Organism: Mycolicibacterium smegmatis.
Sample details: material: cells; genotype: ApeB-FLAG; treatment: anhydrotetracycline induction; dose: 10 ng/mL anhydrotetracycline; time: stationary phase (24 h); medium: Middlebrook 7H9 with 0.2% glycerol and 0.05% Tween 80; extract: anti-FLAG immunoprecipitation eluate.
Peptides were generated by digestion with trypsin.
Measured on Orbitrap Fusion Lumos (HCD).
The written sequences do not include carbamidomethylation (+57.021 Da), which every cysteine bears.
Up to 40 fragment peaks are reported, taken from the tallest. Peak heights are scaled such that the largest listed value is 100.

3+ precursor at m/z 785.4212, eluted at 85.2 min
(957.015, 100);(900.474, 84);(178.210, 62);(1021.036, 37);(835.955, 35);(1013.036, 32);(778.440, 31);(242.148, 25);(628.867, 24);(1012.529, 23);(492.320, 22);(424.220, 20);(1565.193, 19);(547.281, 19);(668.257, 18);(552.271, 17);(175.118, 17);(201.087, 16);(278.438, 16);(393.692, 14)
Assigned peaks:
- 175.118: y1
- 492.320: y8++
- 628.867: y11++
- 778.440: y14++
- 835.955: y15++
- 900.474: y16++
- 957.015: y17++
- 1021.036: y18++
- 201.087: b2
- 1012.529: y18-NH3++
- 424.220: b4-H2O
- 242.148: internal LQ
- 1013.036: y18-NH3++ isotope
Rank 1: EALQIEDVAESADRLIELALR - 0.90
Chemical formula: C101H172N28O36
Explained intensity: 74%
Bond coverage: 9 of 20
Protein: Serine/threonine protein phosphatase PstP (MSMEG_0033, A0QNG5)
Precursor neutral mass: 2353.242 Da